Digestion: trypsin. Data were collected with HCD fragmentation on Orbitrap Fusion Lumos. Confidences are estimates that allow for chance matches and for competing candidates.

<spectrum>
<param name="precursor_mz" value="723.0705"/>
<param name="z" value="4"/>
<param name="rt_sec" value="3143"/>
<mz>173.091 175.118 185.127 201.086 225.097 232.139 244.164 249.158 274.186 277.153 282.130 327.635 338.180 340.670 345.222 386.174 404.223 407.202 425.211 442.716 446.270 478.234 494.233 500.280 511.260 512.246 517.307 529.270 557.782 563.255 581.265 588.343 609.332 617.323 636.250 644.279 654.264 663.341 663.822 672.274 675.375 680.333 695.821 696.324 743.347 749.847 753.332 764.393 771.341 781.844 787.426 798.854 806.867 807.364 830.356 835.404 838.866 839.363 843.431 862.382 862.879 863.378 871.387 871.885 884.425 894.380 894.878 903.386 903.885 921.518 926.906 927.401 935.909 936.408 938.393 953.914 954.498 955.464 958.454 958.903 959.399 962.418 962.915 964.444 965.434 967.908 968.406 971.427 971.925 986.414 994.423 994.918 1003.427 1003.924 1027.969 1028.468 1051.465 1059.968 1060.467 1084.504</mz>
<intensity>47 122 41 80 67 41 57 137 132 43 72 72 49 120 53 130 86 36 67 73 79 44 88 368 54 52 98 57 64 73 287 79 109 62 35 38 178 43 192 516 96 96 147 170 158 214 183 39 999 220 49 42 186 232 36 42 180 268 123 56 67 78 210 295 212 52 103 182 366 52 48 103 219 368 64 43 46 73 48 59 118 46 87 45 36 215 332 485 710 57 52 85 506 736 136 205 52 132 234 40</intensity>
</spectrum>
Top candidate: HSLSSC(+57.02)VIAEENGDM(+15.99)ERDYAYTIGR (prob. 99%)
Mods: carbamidomethylation on C6 and oxidation on M15
Backbone bonds with an ion: 21 of 24
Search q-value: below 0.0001
Order taken from the database: H1-S2, M15-E16, Y19-A20
Ion assignments: 175.12: y1, 225.10: b2, 232.14: y2, 327.64: b6-H2O++, 338.18: b3, 345.22: y3, 386.17: b7++, 407.20: b4-H2O, 425.21: b4, 442.72: b8++, 446.27: y4, 478.23: b9++, 494.23: b5-H2O, 512.25: b5, 557.78: y9++, 609.33: y5, 644.28: a6, 654.26: b6-H2O, 663.34: y6-NH3, 663.82: y11-CH4SO++, 672.27: b6, 695.82: y11++, 696.32: y11++ isotope, 743.35: a7, 749.85: y13-CH4SO++, 753.33: y12++, 771.34: b7, 781.84: y13++, 806.87: y14-CH4SO++, 807.36: y14-CH4SO++ isotope, 830.36: y14-NH3++, 838.87: y14++, 839.36: y14++ isotope, 843.43: y7, 871.39: y15-CH4SO++, 871.89: y15-CH4SO++ isotope, 884.43: b8, 894.38: y15-H2O++, 894.88: y15-NH3++, 903.39: y15++, 903.89: y15++ isotope, 935.91: y16-CH4SO++, 936.41: y16-CH4SO++ isotope, 955.46: b9, 958.45: y8, 958.90: y16-H2O++, 959.40: y16-NH3++, 967.91: y16++, 968.41: y16++ isotope, 971.43: y17-CH4SO++, 971.93: y17-CH4SO++ isotope, 994.42: y17-H2O++, 994.92: y17-NH3++, 1003.43: y17++, 1003.92: y17++ isotope, 1027.97: y18-CH4SO++, 1028.47: y18-CH4SO++ isotope, 1059.97: y18++, 1060.47: y18++ isotope, 1084.50: b10